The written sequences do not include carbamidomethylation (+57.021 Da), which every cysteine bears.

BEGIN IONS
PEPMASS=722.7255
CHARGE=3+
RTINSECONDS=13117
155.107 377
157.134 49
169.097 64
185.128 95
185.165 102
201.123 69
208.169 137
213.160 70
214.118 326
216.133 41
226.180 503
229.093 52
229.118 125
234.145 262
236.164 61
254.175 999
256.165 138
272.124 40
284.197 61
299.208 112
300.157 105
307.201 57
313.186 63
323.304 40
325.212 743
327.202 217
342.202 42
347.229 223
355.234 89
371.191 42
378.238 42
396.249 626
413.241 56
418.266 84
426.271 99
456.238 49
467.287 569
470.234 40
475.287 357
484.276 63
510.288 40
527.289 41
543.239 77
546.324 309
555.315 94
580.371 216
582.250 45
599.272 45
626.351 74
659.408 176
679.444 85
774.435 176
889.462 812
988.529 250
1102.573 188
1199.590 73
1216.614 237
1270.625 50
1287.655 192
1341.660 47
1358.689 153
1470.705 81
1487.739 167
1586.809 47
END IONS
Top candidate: (+26)-KVAAALVEAANNVDDLAGALSK
Confidence: 65%
Labelled peaks: y2 +SK (234.145), y3 +L (347.229), y4 +A (418.266), y5 +G (475.287), y6 +A (546.324), y7 +L (659.408), y8 +D (774.435), y9 +D (889.462), y10 +V (988.529), y11 +N (1102.573), y12 +N (1216.614), y13 +A (1287.655), y14 +A (1358.689), y15 +E (1487.739), y16 +V (1586.809), b7 (679.444), y2-H2O (216.133), y4-NH3²⁺ (201.123), y12-NH3 (1199.590), y13-NH3 (1270.625), y14-NH3 (1341.660), y15-NH3 (1470.705), int(AAA) (214.118), int(AAL) (256.165), int(EAA) (272.124), int(ALV) (284.197), int(VEA) (300.157), int(VAAA) (313.186), int(AAAL) (327.202), int(LVE) (342.202), int(AALV) (355.234), int(VEAA) (371.191), int(ALVE) (413.241)

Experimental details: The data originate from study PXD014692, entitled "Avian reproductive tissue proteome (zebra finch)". Organism(s): Taeniopygia guttata. Conditions of this sample: run type: fraction series; extract: RIPA buffer protein extract, SDS-PAGE in-gel tryptic digest. Protease used: trypsin. Run on Q Exactive, fragmented with HCD.